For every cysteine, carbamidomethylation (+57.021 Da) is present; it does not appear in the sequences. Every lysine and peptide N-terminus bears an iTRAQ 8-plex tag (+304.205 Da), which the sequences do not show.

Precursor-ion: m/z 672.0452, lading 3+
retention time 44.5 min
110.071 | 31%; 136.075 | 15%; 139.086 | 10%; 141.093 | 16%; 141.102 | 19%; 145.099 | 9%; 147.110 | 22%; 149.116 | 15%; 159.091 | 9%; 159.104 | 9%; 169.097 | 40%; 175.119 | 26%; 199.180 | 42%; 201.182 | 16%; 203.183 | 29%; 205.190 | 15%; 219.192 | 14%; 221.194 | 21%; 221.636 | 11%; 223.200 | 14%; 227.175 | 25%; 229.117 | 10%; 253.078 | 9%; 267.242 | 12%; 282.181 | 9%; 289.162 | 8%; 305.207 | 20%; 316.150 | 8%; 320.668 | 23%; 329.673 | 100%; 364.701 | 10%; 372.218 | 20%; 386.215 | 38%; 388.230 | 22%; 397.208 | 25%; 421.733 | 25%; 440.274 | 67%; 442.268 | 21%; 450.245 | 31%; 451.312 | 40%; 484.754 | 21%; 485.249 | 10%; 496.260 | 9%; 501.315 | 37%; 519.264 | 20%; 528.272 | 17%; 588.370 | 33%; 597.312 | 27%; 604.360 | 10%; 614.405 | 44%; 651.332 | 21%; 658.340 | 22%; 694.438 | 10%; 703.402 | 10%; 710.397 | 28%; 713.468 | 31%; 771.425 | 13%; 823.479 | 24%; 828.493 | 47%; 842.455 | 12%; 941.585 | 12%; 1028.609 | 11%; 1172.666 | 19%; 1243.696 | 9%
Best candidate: HTDLAGSSLDVILVNR
Assignment confidence: 99%
Elemental formula: C80[13C]7H148N25[15N]O28; Precursor mass error: -1.2 ppm; Intensity explained: 52%; Bonds covered: 14 of 15; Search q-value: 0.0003; From protein: RNA-directed DNA polymerase (C7M84_000821, A0A423TVE1); Protein positions: 1596-1611; Observed mass: 2013.114 Da; Residues the ladder does not order: T2-D3
Identified fragments: 175.119 -> y1, 289.162 -> y2, 388.230 -> y3, 501.315 -> y4, 614.405 -> y5, 713.468 -> y6, 828.493 -> y7, 941.585 -> y8, 1028.609 -> y9, 1172.666 -> y11, 1243.696 -> y12, 442.268 -> b1, 221.636 -> b1 2+, 658.340 -> b3, 329.673 -> b3 2+, 771.425 -> b4, 386.215 -> b4 2+, 842.455 -> b5, 421.733 -> b5 2+, 450.245 -> b6 2+, 651.332 -> b10 2+, 320.668 -> b3-H2O 2+, 484.754 -> b7-H2O 2+, 528.272 -> b8-H2O 2+, 199.180 -> int(IL-CO), 227.175 -> int(IL), 229.117 -> int(DL), 316.150 -> int(SLD), 110.071 -> imm(H)

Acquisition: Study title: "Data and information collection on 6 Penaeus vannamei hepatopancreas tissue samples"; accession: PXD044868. Biological source: Penaeus vannamei. Recorded for this sample: material: hepatopancreas; treatment: white spot syndrome virus infection; time: 12 h post infection. Cleavage enzyme: trypsin. The instrument was Q Exactive HF.